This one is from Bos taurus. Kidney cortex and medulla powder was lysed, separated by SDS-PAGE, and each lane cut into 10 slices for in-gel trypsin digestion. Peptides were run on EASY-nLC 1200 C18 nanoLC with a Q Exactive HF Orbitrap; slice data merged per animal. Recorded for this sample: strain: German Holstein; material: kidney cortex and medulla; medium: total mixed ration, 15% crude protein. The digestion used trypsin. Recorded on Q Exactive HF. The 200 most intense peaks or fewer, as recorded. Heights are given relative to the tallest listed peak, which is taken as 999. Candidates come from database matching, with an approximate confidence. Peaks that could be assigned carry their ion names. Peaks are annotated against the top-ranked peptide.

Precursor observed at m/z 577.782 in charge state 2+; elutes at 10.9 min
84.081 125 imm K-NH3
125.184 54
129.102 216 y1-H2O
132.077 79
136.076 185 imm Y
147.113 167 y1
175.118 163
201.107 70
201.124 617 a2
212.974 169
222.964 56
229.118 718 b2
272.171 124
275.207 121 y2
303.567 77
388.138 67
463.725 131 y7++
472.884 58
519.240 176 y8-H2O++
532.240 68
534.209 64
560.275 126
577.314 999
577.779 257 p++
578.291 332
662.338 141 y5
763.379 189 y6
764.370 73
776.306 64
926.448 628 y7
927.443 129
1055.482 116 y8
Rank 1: VEYTEEEKK (confident, 99%)
Modifications: none
Molecular formula: C50H79N11O20
Bonds covered: 6 of 8
Protein: Phenylalanine-4-hydroxylase (PAH, Q2KIH7)
Residues: 176-184
Protein's organism: Bos taurus